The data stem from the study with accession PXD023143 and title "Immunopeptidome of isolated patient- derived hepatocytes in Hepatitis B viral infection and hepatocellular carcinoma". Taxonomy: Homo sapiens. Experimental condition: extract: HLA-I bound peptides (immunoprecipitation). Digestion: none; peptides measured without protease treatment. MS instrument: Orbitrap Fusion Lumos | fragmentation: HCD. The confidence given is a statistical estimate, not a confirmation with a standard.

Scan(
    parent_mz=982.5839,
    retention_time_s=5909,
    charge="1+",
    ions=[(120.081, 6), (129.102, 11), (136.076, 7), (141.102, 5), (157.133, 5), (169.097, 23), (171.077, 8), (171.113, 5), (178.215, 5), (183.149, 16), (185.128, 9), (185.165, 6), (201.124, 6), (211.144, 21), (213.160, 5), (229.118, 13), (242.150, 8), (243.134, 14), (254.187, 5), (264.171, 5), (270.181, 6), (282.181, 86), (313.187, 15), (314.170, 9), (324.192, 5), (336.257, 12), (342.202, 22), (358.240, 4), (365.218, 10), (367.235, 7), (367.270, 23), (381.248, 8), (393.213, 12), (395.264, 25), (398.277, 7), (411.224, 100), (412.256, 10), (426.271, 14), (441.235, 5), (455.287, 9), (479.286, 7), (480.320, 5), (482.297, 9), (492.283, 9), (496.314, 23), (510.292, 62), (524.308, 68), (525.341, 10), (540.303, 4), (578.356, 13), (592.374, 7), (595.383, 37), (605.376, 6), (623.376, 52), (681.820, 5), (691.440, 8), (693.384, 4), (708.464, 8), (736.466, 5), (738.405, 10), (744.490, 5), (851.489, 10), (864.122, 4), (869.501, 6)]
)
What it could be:
1. LPALEVLDL - 98%
Calculated mass: 981.5746 Da
Precursor mass error: +2.0 ppm
From protein: Ras suppressor protein 1 (RSU1, Q15404)
Organism: Homo sapiens
Stretches of unproven order: none
Peak annotations:
183.149: a2
211.144: b2
229.118: y2-H2O
254.187: a3
282.181: b3
314.170: internal-ALE
342.202: y3-H2O
367.270: a4
395.264: b4
411.224: internal-PALE
455.287: internal-LEVL
496.314: a5
510.292: internal-PALEV
524.308: b5
595.383: a6
623.376: b6
708.464: a7
736.466: b7
851.489: b8
869.501: y8